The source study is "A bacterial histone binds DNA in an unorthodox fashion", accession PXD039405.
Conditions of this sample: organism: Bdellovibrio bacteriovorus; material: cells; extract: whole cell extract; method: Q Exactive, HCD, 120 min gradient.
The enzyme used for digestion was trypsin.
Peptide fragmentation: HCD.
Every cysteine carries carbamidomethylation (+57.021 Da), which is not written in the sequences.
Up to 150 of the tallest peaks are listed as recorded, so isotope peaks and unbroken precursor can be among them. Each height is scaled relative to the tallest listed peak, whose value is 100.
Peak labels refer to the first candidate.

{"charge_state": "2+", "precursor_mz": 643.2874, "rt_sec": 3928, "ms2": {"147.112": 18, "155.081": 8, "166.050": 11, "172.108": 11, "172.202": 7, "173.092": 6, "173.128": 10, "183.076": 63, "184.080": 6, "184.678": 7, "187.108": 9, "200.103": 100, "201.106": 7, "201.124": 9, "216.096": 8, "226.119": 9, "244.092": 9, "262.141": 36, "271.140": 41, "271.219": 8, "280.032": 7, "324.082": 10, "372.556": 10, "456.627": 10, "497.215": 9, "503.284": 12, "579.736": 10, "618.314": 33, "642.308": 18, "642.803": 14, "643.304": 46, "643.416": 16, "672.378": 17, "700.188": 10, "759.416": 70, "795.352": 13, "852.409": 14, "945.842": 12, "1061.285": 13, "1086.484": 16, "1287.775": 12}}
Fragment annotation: 147.112 (y1+ +K), 262.141 (y2+ +D), 503.284 (y4+ +QI), 618.314 (y5+ +D), 1086.484 (y9+), 200.103 (b2+ +AQ), 271.140 (b3+ +A), 183.076 (b2-NH3+), 172.108 (a2+), 244.092 (int DQ), 184.080 (b2-NH3+ isotope), 201.106 (b2+ isotope)
Call: AQAM[Oxidation]SYDQIDK
Match confidence: almost certain, 99%
PTMs: oxidation on M4; Calculated monoisotopic mass: 1284.5656 Da; Error: -4.2 ppm; Share of listed intensity explained: 47%; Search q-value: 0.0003